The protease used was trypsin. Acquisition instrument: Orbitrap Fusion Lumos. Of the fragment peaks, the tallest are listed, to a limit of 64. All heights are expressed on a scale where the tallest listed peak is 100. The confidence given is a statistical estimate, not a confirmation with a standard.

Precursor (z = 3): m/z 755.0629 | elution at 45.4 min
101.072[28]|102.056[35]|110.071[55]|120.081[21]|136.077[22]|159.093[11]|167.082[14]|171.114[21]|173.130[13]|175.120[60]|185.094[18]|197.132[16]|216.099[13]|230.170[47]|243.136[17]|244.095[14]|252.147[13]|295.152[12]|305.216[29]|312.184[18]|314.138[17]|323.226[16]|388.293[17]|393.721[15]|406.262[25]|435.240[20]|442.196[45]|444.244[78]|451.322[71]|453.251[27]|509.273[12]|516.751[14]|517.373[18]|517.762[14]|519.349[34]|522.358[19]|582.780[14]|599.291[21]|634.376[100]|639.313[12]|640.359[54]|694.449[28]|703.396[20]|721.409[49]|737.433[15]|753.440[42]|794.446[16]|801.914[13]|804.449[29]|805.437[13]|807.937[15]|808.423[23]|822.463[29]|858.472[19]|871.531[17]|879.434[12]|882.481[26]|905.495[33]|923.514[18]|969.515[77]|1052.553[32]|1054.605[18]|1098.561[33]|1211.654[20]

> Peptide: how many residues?
17 amino acid residues.

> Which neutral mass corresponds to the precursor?
The value is 2262.167 Da, the product of (m/z − 1.00728) and 3.

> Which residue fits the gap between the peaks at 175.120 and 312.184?
Measured gap 137.064 versus residue mass 137.059: a match to histidine (H).

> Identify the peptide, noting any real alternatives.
{"(+304.21)-TLDSTTELESELSQLHR": "high"}

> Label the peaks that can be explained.
101.072 Imm-Q, 102.056 Imm-E, 110.071 Imm-H, 175.120 y1, 216.099 internal SQ, 243.136 internal EL, 295.152 y2-NH3, 305.216 cleaved tag, 312.184 y2, 406.262 b1, 519.349 b2, 634.376 b3, 640.359 y5, 703.396 b4-H2O, 721.409 b4, 753.440 y6, 804.449 b5-H2O, 822.463 b5, 882.481 y7, 905.495 b6-H2O, 923.514 b6, 969.515 y8, 1052.553 b7, 1098.561 y9, 1211.654 y10

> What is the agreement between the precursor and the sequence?
theoretical_mz=755.0627; error=+0.2 ppm.

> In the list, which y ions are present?
y1, y2, y5, y6, y7, y8, y9 and y10.

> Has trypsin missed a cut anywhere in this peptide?
Zero missed sites.